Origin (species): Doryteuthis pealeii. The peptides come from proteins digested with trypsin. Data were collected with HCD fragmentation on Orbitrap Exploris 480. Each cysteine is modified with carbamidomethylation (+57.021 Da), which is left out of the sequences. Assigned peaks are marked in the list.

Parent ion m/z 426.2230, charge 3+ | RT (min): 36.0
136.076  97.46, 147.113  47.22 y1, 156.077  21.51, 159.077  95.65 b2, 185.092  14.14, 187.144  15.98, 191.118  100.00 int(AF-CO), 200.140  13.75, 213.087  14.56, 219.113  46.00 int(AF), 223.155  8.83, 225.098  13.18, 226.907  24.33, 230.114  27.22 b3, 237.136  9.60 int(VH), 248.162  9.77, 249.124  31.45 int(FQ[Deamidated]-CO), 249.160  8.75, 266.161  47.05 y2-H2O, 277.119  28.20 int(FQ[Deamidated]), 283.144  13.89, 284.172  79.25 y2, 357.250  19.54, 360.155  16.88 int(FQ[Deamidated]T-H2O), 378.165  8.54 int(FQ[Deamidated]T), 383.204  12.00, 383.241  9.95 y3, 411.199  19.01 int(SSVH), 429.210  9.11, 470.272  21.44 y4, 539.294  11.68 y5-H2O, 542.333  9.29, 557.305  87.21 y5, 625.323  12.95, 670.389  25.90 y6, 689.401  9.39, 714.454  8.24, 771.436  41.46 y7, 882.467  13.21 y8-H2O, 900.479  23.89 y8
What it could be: {"SAAFQ[Deamidated]TISSVHK": "probable"}
PTMs: deamidation on Q5
Calculated mass: 1275.6459 Da
Mass error: +1.0 ppm
Intensity explained: 70%
Backbone bonds with an ion: 10 of 11
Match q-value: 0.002
Precursor neutral mass: 1275.647 Da